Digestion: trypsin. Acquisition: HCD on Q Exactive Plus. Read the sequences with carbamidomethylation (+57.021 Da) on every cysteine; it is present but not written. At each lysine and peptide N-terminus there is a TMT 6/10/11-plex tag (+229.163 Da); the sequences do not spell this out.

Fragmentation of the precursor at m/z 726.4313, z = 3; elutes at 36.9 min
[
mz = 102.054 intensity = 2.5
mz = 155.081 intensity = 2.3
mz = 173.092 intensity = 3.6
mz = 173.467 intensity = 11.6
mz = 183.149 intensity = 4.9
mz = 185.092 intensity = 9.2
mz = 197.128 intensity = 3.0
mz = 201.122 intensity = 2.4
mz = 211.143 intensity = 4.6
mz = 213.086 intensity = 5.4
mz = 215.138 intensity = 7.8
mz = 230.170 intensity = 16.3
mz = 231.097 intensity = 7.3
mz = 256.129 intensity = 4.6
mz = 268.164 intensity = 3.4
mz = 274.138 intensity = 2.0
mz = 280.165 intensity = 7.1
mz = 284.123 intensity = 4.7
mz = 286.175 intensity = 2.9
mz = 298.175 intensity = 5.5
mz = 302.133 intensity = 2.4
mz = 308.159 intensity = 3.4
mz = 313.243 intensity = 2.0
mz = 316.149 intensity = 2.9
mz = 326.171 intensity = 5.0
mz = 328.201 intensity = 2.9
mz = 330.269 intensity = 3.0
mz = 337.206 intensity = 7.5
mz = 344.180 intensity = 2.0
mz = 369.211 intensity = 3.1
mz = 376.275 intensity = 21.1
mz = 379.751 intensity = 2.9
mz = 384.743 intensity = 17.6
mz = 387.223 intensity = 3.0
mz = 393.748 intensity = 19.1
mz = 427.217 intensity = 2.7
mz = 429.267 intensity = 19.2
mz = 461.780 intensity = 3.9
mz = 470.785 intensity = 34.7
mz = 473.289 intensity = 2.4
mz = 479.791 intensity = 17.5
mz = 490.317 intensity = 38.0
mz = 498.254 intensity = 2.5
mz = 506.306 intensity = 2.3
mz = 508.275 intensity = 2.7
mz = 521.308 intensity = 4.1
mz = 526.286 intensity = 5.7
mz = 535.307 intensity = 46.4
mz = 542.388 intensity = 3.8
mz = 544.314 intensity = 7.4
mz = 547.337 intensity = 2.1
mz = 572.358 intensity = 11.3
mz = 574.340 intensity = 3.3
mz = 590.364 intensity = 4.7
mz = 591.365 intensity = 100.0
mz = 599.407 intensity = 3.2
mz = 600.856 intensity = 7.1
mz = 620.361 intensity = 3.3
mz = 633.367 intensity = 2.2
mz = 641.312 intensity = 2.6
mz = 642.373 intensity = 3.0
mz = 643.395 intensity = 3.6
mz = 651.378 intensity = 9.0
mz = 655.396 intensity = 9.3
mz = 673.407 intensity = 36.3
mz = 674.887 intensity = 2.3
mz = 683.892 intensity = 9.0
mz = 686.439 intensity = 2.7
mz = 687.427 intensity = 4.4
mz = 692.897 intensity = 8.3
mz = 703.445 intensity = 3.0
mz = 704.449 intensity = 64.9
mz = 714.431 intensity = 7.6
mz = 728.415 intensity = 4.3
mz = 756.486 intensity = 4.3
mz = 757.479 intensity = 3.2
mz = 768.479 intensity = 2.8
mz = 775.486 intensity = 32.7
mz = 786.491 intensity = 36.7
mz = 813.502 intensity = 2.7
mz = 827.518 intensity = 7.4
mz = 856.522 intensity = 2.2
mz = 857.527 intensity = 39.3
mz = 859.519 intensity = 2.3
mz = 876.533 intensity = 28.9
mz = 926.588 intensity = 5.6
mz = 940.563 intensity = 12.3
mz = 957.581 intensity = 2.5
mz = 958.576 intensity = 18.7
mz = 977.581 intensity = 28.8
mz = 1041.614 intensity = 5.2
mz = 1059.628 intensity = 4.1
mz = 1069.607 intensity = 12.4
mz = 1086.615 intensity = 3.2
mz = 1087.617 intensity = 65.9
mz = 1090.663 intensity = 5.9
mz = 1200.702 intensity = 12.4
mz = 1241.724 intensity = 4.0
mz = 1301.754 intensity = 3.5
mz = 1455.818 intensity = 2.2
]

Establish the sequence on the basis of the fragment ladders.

For precursor m/z 726.4313 and charge 3+: neutral mass 2176.272 Da.

y series | from C-terminus | start H2O + H+ (19.018):
y1 376.275: +357.257 = K(+229.16)
y2 490.317: +114.042 = N
y3 591.365: +101.048 = T
y4 704.449: +113.084 = L/I
y5 775.486: +71.037 = A
y6 876.533: +101.047 = T
y7 977.581: +101.048 = T
y8 1090.663: +113.082 = L/I
MH+ exceeds the last y ion by 1086.62, corresponding to a stretch of undetermined residues

Series: b; read from: N-terminus; start: a proton (1.007):
b? 572.358: +571.351 = a gap consistent with R + W, after taking off the terminal +229.16
b? 673.407: +101.049 = T
b? 786.491: +113.084 = L/I
b? 857.527: +71.036 = A
b? 958.576: +101.049 = T
b? 1087.617: +129.041 = E
b? 1200.702: +113.085 = L/I
b? 1301.754: +101.052 = T

These steps get as far as (571.351 Da)TLATELTTALTNK, leaving the gaps open. L is written for L/I.

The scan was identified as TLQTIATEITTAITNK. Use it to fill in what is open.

571.351 Da is [TMT6plex]-TLQ, whose residues add up to 571.353.
Its calculated mass is 2176.272 Da, and the precursor gives 2176.272.

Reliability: near certain, 99%
Fragment assignments:
mz,ion
102.054,imm(E)
155.081,AT-H2O internal
173.092,AT internal
197.128,TI-H2O internal
213.086,TE-H2O internal
215.138,TI internal
230.170,intact tag
231.097,TE internal
256.129,TTA-H2O internal
268.164,TIA-H2O internal
274.138,TTA internal
284.123,ATE-H2O internal
286.175,TIA internal
302.133,ATE internal
326.171,TEI-H2O internal
344.180,TEI internal
376.275,y1
387.223,TIAT internal
473.289,y2-NH3
490.317,y2
572.358,b3
574.340,y3-NH3
591.365,y3
655.396,b4-H2O
673.407,b4
686.439,y4-H2O
687.427,y4-NH3
704.449,y4
757.479,y5-H2O
768.479,b5-H2O
775.486,y5
786.491,b5
857.527,b6
876.533,y6
940.563,b7-H2O
958.576,b7
977.581,y7
1059.628,a8
1069.607,b8-H2O
1087.617,b8
1090.663,y8
1200.702,b9
1301.754,b10
1455.818,b12-H2O